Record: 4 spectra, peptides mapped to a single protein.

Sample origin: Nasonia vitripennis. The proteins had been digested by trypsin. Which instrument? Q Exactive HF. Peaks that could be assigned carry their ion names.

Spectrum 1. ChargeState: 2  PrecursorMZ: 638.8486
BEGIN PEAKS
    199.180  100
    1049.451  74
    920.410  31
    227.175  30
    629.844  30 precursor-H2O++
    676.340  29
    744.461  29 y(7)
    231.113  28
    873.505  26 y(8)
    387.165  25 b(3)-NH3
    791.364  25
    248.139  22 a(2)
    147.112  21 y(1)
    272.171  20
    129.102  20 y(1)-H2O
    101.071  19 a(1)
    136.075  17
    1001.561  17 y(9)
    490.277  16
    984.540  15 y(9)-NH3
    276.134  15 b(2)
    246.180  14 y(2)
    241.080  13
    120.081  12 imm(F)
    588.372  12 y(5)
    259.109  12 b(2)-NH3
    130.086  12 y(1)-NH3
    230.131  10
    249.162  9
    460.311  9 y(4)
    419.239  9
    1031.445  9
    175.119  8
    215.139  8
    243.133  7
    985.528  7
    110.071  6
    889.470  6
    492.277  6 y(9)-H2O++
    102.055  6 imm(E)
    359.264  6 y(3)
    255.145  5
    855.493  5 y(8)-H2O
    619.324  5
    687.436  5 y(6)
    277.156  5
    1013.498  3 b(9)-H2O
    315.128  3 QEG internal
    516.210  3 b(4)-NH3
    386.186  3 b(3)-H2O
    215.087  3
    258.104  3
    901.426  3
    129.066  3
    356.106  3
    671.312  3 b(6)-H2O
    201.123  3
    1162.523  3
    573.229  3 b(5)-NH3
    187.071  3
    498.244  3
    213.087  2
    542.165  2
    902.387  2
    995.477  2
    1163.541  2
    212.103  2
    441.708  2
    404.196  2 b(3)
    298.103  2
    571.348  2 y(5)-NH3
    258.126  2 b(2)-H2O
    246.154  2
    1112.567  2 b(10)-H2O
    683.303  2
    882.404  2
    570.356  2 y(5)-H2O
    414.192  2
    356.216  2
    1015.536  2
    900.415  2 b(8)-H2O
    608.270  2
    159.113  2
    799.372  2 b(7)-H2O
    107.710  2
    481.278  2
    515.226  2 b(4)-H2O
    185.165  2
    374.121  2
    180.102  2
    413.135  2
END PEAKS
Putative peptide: QFQEGVQTLVK 0.99
Probably co-isolated: LIEEDGEAFPR [z=2] - y(1) 175.119, b(2) 227.175, y(2) 272.171, b(3) 356.216, y(3) 419.239, y(4) 490.277, y(5) 619.324, y(6) 676.340, y(7) 791.364, y(8) 920.410, y(9) 1049.451

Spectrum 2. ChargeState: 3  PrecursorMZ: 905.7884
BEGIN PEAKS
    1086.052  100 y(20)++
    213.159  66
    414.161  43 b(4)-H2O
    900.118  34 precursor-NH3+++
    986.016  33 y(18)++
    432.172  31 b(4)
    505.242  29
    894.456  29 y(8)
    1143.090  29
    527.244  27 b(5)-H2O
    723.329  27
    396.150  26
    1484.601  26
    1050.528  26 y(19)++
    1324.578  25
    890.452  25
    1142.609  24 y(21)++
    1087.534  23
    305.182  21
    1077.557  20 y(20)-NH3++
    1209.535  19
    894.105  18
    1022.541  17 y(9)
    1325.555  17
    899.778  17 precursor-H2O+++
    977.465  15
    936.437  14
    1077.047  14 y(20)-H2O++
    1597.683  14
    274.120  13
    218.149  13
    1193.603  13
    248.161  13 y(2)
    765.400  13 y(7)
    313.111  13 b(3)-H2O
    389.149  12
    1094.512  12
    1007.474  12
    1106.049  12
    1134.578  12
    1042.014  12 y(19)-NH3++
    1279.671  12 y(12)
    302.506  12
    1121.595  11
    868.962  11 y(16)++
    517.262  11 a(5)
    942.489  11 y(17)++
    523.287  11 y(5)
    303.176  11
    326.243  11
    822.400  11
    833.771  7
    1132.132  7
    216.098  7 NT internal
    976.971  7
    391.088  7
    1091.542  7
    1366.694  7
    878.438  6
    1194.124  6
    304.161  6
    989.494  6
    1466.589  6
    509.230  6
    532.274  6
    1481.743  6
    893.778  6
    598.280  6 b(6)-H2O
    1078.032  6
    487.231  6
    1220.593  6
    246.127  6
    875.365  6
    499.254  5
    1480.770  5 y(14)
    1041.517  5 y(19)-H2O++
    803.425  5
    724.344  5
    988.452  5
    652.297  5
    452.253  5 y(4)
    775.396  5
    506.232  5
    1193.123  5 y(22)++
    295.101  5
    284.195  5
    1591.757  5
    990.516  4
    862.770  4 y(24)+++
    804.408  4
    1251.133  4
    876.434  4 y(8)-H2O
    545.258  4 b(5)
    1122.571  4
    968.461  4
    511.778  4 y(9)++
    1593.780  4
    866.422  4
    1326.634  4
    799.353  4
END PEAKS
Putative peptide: ESNTIAESFKQNSGTVKEEIAGFTK 0.99

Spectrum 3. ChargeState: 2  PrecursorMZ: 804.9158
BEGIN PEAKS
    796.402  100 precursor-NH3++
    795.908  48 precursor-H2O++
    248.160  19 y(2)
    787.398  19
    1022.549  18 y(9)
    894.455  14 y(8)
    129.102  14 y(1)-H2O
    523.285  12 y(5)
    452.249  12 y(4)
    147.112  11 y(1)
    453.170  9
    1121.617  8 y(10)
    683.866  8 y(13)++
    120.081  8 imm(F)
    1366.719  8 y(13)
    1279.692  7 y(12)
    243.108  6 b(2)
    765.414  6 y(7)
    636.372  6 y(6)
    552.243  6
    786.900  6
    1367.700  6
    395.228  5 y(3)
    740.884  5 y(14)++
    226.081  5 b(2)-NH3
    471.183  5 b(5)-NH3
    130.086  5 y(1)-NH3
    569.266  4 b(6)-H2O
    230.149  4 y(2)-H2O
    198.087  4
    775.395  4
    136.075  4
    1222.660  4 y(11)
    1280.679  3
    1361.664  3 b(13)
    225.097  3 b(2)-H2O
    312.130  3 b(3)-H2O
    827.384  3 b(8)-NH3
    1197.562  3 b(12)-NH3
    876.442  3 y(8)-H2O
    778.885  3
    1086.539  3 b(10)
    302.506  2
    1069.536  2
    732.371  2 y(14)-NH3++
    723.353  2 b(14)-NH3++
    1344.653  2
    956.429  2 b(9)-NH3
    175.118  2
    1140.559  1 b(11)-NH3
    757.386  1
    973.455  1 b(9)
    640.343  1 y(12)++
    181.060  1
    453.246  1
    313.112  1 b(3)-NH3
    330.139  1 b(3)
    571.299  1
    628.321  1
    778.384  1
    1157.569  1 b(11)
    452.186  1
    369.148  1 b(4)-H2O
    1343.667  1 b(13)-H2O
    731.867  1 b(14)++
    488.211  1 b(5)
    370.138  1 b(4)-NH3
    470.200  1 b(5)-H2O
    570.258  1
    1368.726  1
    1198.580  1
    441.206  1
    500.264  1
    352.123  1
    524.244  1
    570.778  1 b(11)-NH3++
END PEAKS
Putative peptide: QNSGTVKEEIAGFTK 0.99

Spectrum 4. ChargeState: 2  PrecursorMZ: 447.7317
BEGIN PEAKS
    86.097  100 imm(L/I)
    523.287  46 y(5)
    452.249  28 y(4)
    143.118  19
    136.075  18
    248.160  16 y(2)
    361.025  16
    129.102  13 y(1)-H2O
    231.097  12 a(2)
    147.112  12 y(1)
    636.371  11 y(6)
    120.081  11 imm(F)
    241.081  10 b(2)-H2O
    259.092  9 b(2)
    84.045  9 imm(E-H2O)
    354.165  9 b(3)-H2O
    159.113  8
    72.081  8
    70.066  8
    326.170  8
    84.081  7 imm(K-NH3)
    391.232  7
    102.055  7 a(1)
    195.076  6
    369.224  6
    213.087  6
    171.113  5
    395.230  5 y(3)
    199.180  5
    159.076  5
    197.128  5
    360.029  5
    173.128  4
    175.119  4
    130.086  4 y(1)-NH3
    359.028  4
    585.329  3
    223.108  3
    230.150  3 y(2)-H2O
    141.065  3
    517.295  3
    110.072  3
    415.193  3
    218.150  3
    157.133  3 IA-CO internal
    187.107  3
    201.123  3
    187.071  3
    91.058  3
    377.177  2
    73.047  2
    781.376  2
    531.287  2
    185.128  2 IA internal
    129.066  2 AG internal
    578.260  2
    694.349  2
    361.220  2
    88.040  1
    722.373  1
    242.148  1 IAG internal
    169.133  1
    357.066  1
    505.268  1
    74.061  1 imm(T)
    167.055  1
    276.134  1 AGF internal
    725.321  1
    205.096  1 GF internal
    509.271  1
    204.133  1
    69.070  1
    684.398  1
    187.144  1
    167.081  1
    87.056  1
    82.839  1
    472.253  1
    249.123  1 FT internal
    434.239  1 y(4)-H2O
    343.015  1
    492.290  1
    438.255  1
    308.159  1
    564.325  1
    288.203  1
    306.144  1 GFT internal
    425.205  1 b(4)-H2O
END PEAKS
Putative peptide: EEIAGFTK 0.99

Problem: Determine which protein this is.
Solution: Apolipophorin-III (A0A7M7G3C1).

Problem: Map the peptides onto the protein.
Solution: QFQEGVQTLVK (128-138), ESNTIAESFKQNSGTVKEEIAGFTK (139-163), QNSGTVKEEIAGFTK (149-163), EEIAGFTK (156-163).

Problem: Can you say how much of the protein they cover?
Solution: The peptides cover 36 of the 191 residues, i.e. 19%.